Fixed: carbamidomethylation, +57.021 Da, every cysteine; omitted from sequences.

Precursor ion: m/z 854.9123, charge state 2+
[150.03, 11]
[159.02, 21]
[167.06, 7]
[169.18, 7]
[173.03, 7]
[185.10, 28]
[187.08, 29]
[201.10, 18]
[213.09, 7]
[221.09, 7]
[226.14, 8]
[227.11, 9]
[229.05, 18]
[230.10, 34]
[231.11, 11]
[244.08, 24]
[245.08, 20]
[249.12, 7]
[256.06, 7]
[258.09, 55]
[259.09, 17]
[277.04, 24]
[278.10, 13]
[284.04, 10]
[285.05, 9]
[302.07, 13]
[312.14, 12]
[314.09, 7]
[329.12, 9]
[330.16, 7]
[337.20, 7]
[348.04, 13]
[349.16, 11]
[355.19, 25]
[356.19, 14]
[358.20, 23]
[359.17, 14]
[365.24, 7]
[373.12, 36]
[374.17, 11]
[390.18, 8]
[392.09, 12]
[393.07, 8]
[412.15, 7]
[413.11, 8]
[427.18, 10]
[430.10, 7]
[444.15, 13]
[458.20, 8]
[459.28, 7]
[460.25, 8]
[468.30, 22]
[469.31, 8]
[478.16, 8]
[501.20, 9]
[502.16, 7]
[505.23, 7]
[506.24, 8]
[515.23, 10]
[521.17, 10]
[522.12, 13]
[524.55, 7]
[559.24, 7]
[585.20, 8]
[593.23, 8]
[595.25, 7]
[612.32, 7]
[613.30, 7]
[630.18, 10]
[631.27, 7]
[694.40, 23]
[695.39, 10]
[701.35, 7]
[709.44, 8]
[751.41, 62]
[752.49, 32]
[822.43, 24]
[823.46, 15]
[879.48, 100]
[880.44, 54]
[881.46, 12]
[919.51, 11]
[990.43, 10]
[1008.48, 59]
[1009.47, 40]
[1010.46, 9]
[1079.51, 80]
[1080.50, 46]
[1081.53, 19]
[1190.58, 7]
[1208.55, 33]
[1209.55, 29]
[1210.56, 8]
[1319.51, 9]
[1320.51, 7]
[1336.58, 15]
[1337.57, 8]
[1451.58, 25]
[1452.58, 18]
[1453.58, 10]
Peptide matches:
1. AWDQEAEGAGPELGLR[Label:13C(6)15N(4)] (0.99)
Modifications: a heavy SILAC label on R16
Matched intensity: 57%
Cleavages seen: 12 of 15
Neutral mass: 1707.810 Da
What each peak is:
159.02,imm W
167.06,y1-H2O
185.10,y1
230.10,a2
258.09,b2
337.20,y3-H2O
355.19,y3
373.12,b3
374.17,b3 M+1
468.30,y4
469.31,y4 M+1
501.20,b4
612.32,b5-H2O
630.18,b5
694.40,y6
695.39,y6 M+1
701.35,b6
751.41,y7
752.49,y7 M+1
822.43,y8
823.46,y8 M+1
879.48,y9
880.44,y9 M+1
1008.48,y10
1009.47,y10 M+1
1079.51,y11
1080.50,y11 M+1
1190.58,y12-H2O
1208.55,y12
1209.55,y12 M+1
1336.58,y13 or b13-H2O
1451.58,y14
1452.58,y14 M+1

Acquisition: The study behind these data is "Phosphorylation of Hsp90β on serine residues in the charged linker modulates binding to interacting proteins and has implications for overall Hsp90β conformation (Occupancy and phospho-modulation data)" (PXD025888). The specimen is from Homo sapiens. MS used: Orbitrap Fusion. Fragment m/z values are accurate only to about 0.5.